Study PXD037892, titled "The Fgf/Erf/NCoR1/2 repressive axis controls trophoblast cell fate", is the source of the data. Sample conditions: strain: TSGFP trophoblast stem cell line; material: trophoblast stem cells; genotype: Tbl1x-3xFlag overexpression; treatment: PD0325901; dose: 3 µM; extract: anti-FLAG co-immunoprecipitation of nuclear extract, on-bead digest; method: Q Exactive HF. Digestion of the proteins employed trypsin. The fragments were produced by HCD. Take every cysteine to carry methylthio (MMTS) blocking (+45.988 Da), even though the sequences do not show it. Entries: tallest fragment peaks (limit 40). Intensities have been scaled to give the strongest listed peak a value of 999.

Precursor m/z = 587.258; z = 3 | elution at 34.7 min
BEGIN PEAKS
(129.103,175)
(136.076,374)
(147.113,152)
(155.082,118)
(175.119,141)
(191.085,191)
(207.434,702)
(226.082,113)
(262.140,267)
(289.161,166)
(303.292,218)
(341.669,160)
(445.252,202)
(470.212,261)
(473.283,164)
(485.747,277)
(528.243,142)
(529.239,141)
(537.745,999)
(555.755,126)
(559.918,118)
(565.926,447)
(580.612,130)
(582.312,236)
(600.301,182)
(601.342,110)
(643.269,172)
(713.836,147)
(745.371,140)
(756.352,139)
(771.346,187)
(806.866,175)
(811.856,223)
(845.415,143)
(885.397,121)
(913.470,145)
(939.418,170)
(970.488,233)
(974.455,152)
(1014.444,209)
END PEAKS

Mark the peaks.
147.113 (y1), 262.140 (y2), 528.243 (y4), 643.269 (y5), 756.352 (y6), 885.397 (y7), 1014.444 (y8), 713.836 (y11^2), 771.346 (y12^2), 806.866 (y13^2), 129.103 (y1-H2O), 155.082 (b2-CH4SO), 191.085 (a2), 565.926 (parent-CH4SO^3)

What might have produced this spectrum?
  M(ox)ADFHKEELDEHDK | 99%
Likely interfering peptide: QNTGSATQGPAYHGVNR (3+, m/z 586.62): 175.119 (y1), 289.161 (y2), 445.252 (y4), 582.312 (y5), 745.371 (y6), 913.470 (y8), 970.488 (y9)